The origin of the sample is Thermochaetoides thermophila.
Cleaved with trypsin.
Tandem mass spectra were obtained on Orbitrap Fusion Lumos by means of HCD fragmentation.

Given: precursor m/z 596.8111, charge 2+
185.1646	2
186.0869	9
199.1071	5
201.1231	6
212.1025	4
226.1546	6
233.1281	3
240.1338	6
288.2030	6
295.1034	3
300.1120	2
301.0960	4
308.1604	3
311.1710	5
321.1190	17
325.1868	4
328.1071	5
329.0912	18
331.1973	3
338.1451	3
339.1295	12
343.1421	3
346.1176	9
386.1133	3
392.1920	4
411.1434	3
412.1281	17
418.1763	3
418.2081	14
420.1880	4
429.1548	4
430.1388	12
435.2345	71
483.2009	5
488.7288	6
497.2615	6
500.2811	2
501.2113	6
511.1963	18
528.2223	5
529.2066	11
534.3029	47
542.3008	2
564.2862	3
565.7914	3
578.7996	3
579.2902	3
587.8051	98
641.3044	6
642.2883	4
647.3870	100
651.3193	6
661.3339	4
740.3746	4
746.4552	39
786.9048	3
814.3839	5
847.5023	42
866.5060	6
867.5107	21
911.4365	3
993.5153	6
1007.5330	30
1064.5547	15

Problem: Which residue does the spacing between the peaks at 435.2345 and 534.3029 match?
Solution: The spacing of 99.0684 matches valine (V), whose residue mass is 99.0684.

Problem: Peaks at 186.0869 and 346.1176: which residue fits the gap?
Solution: Observed 160.0307, residue mass 160.0306, matched to cysteine (C) with carbamidomethylation.

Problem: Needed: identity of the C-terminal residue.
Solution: Arginine [R].

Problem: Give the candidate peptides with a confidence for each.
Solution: {"QGC(+57.02)TVIVPYR": "secure"}

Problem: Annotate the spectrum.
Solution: 186.0869 is b2; 201.1231 is int(TV); 328.1071 is b3-H2O; 329.0912 is b3-NH3; 346.1176 is b3; 418.1763 is int(GC(+57.02)TV); 418.2081 is y3-NH3; 429.1548 is b4-H2O; 430.1388 is b4-NH3; 435.2345 is y3; 528.2223 is b5-H2O; 529.2066 is b5-NH3; 534.3029 is y4; 587.8051 is parent-H2O++; 641.3044 is b6-H2O; 642.2883 is b6-NH3; 647.3870 is y5; 740.3746 is b7-H2O; 746.4552 is y6; 847.5023 is y7; 1007.5330 is y8; 1064.5547 is y9

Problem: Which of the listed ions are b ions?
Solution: b2 and b3.